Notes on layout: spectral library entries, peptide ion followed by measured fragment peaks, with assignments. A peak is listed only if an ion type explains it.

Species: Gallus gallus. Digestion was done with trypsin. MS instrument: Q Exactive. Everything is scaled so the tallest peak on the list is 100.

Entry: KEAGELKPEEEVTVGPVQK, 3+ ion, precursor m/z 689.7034
129.10 = 100 <y1-H2O>, 147.11 = 16 <y1>, 240.13 = 22 <b2-H2O>, 254.15 = 6 <int(VGP)>, 275.17 = 13 <y2>, 329.18 = 4 <b3>, 356.15 = 10 <int(PEE)>, 371.19 = 7 <int(AGEL)>,
382.21 = 6 <int(GPVQ)>, 387.15 = 6 <int(EAGE)>, 471.29 = 14 <y4>, 485.19 = 10 <int(PEEE)>, 515.25 = 7 <b5>, 528.32 = 44 <y5>, 556.28 = 5 <b10^2+>, 620.81 = 14 <b11^2+>,
656.34 = 19 <y12^2+>, 670.34 = 11 <b12^2+>, 684.03 = 12 <precursor-NH3^3+>, 711.86 = 11 <b13-H2O^2+>, 720.87 = 15 <b13^2+>, 728.43 = 30 <y7>, 756.42 = 16 <b7>, 798.91 = 11 <b15^2+>,
827.50 = 13 <y8>, 869.96 = 5 <y16^2+>, 905.48 = 17 <y17^2+>, 956.54 = 8 <y9>, 960.99 = 6 <b18^2+>, 970.01 = 15 <y18^2+>, 1085.58 = 8 <y10>, 1311.68 = 33 <y12>
Confidence in the match: secure